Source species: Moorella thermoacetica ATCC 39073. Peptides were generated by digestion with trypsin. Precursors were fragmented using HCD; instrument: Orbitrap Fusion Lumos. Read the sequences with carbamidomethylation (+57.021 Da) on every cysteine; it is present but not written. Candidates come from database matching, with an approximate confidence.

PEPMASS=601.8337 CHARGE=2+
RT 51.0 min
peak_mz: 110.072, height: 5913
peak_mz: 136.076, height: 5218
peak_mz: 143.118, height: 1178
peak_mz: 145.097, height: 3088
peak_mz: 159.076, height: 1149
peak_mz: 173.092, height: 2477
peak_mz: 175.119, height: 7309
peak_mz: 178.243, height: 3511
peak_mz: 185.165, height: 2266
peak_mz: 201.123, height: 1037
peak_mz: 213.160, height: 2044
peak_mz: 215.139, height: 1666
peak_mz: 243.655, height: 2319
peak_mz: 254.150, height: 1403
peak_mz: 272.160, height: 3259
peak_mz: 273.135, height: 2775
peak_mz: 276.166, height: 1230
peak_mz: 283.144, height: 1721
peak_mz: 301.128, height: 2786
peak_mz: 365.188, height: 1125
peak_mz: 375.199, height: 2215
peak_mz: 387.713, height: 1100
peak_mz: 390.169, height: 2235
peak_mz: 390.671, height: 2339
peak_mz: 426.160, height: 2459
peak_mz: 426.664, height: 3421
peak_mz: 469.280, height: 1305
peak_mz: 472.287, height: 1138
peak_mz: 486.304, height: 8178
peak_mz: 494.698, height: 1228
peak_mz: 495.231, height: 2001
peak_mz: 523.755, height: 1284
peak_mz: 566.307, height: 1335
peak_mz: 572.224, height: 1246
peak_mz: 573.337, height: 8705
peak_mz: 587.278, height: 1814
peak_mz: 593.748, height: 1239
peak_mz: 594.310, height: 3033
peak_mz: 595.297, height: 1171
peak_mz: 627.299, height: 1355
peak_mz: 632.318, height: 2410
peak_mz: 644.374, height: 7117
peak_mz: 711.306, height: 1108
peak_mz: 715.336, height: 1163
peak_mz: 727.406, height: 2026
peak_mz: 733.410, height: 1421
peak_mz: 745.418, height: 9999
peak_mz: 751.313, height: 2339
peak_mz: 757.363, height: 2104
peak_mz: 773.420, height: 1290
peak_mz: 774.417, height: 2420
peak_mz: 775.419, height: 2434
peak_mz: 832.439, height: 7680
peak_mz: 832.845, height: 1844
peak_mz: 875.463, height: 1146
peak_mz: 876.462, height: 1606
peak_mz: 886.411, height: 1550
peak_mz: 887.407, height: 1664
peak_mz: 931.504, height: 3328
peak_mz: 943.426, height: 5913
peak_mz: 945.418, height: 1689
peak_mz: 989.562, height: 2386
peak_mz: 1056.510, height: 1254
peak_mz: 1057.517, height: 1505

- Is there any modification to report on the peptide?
  No, nothing to report.

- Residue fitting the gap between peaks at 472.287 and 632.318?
  The peaks are 160.031 apart, matching cysteine (C) with carbamidomethylation with residue mass 160.031.

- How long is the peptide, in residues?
  The peptide has 11 residues.

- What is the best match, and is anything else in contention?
  1. TGLVSICPVTR, 0.99

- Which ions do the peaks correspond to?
  175.119 [y1], 276.166 [y2], 472.287 [y4], 632.318 [y5], 832.439 [y7], 931.504 [y8], 159.076 [b2], 272.160 [b3], 254.150 [b3-H2O]
Another precursor seems to contribute: TAGAHGVYEGLTASPLTR (3+), giving 173.092 [b2], 486.304 [y4], 495.231 [b6], 573.337 [y5], 644.374 [y6], 745.418 [y7], 757.363 [b8], 886.411 [b9], 943.426 [b10], 1056.510 [b11]